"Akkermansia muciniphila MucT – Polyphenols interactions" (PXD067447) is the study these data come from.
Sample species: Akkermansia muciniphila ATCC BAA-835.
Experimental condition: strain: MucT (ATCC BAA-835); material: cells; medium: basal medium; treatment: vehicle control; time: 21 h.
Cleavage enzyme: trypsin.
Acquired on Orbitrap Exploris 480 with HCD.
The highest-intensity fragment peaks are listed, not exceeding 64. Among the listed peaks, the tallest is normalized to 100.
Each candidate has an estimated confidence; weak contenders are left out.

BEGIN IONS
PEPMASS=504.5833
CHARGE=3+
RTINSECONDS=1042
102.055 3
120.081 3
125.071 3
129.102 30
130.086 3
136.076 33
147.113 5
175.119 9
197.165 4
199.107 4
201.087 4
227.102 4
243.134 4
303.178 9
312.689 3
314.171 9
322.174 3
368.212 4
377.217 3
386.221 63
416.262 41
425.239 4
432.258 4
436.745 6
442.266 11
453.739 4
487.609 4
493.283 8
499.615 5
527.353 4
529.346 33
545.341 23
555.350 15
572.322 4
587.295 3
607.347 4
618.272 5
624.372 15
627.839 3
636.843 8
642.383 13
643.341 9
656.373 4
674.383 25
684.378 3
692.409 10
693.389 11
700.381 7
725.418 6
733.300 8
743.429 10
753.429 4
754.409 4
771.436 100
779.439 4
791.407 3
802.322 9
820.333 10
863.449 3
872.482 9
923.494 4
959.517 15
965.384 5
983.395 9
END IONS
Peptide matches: {"KSDGTEDSYILQR": "confident, 99%"}
Formula: C63H102N18O25
Theoretical neutral mass: 1510.7264 Da
Mass error: +1.1 ppm
From protein: Aminoglycoside phosphotransferase (Amuc_0729, B2UQ31)
Protein's organism: Akkermansia muciniphila
Identified fragments: 102.055 [immonium E], 136.076 [immonium Y], 175.119 [y1], 199.107 [b2-NH3], 303.178 [y2], 416.262 [y3], 529.346 [y4], 618.272 [b6], 692.409 [y5], 733.300 [b7], 779.439 [y6], 802.322 [b8-H2O], 820.333 [b8], 965.384 [b9-H2O], 983.395 [b9]
Probable co-eluting peptide: KLEALSTPELREK (3+, m/z 505.29): 147.113 [y1], 432.258 [y3], 442.266 [b4], 545.341 [y4], 555.350 [b5], 642.383 [b6], 674.383 [y5], 743.429 [b7], 771.436 [y6], 872.482 [y7], 959.517 [y8]